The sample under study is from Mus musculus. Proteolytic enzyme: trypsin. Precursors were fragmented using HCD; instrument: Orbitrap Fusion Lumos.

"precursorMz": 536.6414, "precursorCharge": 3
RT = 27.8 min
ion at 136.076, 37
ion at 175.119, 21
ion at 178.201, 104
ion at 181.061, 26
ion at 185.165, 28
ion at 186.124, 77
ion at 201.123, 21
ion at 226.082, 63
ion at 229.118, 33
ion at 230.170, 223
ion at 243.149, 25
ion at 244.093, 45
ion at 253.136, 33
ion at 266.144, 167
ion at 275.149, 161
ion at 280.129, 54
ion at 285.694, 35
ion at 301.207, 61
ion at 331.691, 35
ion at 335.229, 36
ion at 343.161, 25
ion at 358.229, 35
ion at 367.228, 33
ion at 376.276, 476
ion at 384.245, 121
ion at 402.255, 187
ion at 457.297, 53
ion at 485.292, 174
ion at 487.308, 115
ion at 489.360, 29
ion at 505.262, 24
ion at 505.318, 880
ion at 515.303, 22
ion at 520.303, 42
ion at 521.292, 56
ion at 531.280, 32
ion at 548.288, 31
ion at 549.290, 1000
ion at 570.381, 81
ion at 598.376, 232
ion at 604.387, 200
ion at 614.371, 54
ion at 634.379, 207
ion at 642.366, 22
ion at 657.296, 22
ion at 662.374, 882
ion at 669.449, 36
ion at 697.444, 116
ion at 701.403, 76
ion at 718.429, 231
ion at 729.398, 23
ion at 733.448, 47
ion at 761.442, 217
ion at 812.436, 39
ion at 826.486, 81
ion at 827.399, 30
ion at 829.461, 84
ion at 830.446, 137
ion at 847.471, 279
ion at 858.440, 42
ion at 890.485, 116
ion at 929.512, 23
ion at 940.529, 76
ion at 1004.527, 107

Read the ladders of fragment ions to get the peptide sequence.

At charge 3+, a precursor m/z of 536.6414 gives a neutral mass of 1606.902 Da.

Stepping through the y ions from the C-terminus, beginning from water plus a proton (19.018):
y1 376.276: +357.258 = K(+229.16)
y2 505.318: +129.042 = E
y3 604.387: +99.069 = V
y4 718.429: +114.042 = N
y5 847.471: +129.042 = E
Remaining mass between the last y ion and MH+: 760.44 = a gap of unknown composition

We read the b series from the N-terminus, starting from a proton (1.007):
b1 301.207: +300.200 = A with the terminal +229.16
b2 402.255: +101.048 = T
b3 549.290: +147.035 = M(+15.99)
b4 662.374: +113.084 = L/I
b5 761.442: +99.068 = V
b6 890.485: +129.043 = E
b7 1004.527: +114.042 = N
Subtract the last b ion from the whole peptide (MH+, less water): 585.37 = a gap of unknown composition

The sequence assigned to this spectrum is (+229.16)-ATM(+15.99)LVENVEK(+229.16), and its computed mass is 1606.901 Da. Telling L from I takes more than these masses.

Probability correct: 99%
Identified fragments: 376.276 y1, 505.318 y2, 604.387 y3, 718.429 y4, 847.471 y5, 301.207 b1, 402.255 b2, 549.290 b3, 662.374 b4, 761.442 b5, 890.485 b6, 1004.527 b7, 487.308 y2-H2O, 701.403 y4-NH3, 829.461 y5-H2O, 830.446 y5-NH3, 929.512 y6-NH3, 384.245 b2-H2O, 485.292 b3-CH4SO, 531.280 b3-H2O, 598.376 b4-CH4SO, 697.444 b5-CH4SO, 826.486 b6-CH4SO, 940.529 b7-CH4SO, 521.292 a3, 634.379 a4, 733.448 a5, 201.123 int. VE-CO, 226.082 int. EN-H2O, 229.118 int. VE, 244.093 int. EN, 343.161 int. VEN, 230.170 cleaved tag